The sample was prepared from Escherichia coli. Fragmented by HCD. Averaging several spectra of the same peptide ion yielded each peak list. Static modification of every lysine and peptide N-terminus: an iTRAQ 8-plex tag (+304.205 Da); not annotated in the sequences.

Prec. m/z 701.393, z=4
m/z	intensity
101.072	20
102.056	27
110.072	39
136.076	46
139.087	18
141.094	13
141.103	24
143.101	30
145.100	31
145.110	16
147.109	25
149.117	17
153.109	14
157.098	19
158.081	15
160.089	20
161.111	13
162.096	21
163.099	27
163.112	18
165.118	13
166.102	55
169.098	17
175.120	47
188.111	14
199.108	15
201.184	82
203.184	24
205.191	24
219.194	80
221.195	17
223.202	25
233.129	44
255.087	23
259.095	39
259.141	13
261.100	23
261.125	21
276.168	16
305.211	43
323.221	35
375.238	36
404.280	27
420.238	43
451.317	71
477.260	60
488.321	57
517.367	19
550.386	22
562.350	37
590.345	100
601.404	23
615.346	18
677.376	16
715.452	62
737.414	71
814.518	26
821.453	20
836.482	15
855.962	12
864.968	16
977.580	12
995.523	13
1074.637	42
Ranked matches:
- DGIFVEDKESPYVNLIVTR, probability 0.99
Elemental formula: C113[13C]14H204N30[15N]2O38
Share of listed intensity explained: 43%
Cleavages seen: 15 of 18
Taxon: Escherichia coli
Assignments: 102.06 [immonium E], 136.08 [immonium Y], 175.12 [y(1)], 259.14 [y(2)-NH3], 276.17 [y(2)], 305.21 [whole tag], 375.24 [y(3)], 420.24 [b(1)], 477.26 [b(2)], 488.32 [y(4)], 562.35 [a(3)], 590.35 [b(3)], 601.40 [y(5)], 677.38 [internal-EDK], 715.45 [y(6)], 737.41 [b(4)], 814.52 [y(7)], 821.45 [b(9)^2], 836.48 [b(5)], 855.96 [b(10)-H2O^2], 864.97 [b(10)^2], 977.58 [y(8)], 1074.64 [y(9)]